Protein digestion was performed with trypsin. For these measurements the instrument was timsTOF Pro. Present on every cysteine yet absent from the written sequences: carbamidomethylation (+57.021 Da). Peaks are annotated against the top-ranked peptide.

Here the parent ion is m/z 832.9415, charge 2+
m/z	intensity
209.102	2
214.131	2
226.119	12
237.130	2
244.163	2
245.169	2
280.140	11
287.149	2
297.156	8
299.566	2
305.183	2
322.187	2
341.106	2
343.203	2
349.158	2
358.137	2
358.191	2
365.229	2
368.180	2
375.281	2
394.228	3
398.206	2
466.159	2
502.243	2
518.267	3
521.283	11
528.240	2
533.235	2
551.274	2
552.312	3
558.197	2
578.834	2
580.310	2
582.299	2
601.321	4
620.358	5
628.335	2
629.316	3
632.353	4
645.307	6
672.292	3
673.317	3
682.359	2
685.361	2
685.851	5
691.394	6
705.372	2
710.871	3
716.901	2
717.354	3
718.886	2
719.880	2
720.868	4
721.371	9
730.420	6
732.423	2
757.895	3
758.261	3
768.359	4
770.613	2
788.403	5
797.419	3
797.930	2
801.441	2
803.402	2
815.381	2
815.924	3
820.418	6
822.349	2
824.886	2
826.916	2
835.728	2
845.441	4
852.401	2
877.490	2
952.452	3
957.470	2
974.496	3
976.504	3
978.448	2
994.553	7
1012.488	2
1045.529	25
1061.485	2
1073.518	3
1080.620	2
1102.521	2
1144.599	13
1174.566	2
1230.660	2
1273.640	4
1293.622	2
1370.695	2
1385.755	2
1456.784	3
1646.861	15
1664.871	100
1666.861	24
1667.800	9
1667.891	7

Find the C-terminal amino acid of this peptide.
Residue: arginine (R).

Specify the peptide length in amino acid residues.
Length: 15 residues.

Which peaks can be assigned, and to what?
209.10 -> b2; 280.14 -> b3; 322.19 -> int HAL; 518.27 -> y4; 521.28 -> b5; 620.36 -> b6; 691.39 -> b7; 719.88 -> y13-H2O²⁺; 730.42 -> y6; 788.40 -> y14-H2O²⁺; 797.42 -> y14²⁺; 803.40 -> b8-NH3; 820.42 -> b8; 845.44 -> y7; 957.47 -> y8-NH3; 974.50 -> y8; 1045.53 -> y9; 1144.60 -> y10; 1230.66 -> b12-H2O; 1385.76 -> y12; 1456.78 -> y13; 1664.87 -> precursor

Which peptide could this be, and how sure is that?
AHALQVAEDVLTQNR
How sure: 99%
Lower-ranked matches: -

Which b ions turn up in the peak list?
b2, b3, b5, b6, b7 and b8.